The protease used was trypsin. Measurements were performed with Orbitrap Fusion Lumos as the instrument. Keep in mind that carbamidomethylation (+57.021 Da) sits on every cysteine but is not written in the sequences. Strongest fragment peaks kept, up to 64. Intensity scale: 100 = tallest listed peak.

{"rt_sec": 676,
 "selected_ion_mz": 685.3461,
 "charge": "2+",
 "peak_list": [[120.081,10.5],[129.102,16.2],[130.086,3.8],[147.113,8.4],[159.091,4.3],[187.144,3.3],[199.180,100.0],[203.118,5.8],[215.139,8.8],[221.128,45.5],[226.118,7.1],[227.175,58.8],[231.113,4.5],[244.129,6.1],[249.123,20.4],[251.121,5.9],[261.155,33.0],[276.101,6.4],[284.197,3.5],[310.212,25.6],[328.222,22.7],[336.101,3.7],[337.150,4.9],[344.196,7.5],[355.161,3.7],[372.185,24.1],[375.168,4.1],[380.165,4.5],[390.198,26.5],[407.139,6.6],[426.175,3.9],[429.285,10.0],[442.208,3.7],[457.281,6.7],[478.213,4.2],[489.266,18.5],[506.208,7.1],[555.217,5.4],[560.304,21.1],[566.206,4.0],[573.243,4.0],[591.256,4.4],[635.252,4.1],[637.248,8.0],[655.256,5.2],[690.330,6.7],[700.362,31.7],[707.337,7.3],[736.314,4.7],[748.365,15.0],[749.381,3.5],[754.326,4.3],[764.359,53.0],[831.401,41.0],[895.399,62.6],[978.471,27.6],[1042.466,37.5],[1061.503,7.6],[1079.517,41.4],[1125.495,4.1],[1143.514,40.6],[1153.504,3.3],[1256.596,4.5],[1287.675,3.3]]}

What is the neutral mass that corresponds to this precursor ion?
Evaluating 2 × (m/z − 1.00728) gives 1368.678 Da.

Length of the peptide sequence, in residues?
The peptide is 12 residues long.

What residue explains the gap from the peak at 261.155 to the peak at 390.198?
The peaks are 129.043 apart, matching glutamate (E) with residue mass 129.043.

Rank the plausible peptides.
{"LLTFMGM(+15.99)AVENK": 0.98}

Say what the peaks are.
a2 199.180, y8 895.399, b2 227.175, y7 764.359, int(TF-CO) 221.128, y10-CH4SO 1079.517, y8-CH4SO 831.401, y10 1143.514, y9 1042.466, y2 261.155, y7-CH4SO 700.362, y9-CH4SO 978.471, y3 390.198, b3-H2O 310.212, y3-H2O 372.185, b3 328.222, y5 560.304, int(TF) 249.123, y4 489.266, y1-H2O 129.102, imm F 120.081, int(LT) 215.139, y1 147.113, y6 707.337, b4-H2O 457.281, int(MGM(+15.99)A) 407.139, int(GM(+15.99)A) 276.101, y2-NH3 244.129, int(TFM) 380.165, y11 1256.596, int(TF-H2O) 231.113, int(GM(+15.99)AV) 375.168, y10-H2O 1125.495, y1-NH3 130.086, int(MGM(+15.99)) 336.101, int(LT-CO) 187.144